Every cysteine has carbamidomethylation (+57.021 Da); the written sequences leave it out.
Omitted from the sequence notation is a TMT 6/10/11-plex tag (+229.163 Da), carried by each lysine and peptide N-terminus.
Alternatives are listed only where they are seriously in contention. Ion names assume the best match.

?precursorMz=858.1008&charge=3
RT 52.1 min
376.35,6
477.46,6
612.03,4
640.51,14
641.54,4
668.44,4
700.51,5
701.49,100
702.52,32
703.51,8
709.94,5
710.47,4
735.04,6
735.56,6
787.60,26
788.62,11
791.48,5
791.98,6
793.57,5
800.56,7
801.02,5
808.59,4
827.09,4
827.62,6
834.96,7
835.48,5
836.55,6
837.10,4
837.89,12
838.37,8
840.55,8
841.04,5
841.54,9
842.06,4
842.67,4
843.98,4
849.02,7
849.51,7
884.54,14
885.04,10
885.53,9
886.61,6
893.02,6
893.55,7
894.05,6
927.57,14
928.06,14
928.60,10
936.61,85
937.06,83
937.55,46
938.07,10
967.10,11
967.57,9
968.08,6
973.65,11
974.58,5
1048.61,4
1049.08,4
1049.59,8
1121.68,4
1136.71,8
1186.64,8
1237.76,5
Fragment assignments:
376.35  y1+
477.46  y2+
612.03  b10++
640.51  y3+
641.54  y3+ isotope
668.44  b11++
701.49  b5+
702.52  b5+ isotope
787.60  y4+
788.62  y4+ isotope
800.56  b13++
843.98  b14++
884.54  b15-H2O++
893.55  b15++
927.57  y14-H2O++
936.61  y14++
967.10  b16++
973.65  y6+
1048.61  b17++
1121.68  y18++
1136.71  y7+
1237.76  y8+
Best candidate: TPASDPHGDN(deam)LTYSVFYTK
Conf.: probable, 90%
Mods: deamidation on N10
Molecular formula: C111[13C]8H176N24[15N]2O37
Error: -3.6 ppm
Measured neutral mass: 2571.281 Da
Order taken from the database: P2-D5, P6-N10

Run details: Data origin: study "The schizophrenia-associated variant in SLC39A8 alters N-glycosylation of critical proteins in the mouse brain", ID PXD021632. Sample conditions: organism: Mus musculus; material: cerebral cortex; time: adult; extract: N-glycopeptides (HILIC and multi-lectin enrichment, PNGase F deglycosylated); fraction: 8. Proteins were subjected to digestion with trypsin. Instrument: Orbitrap Fusion Lumos, CID. MS2 resolution: low (0.5 m/z tolerance).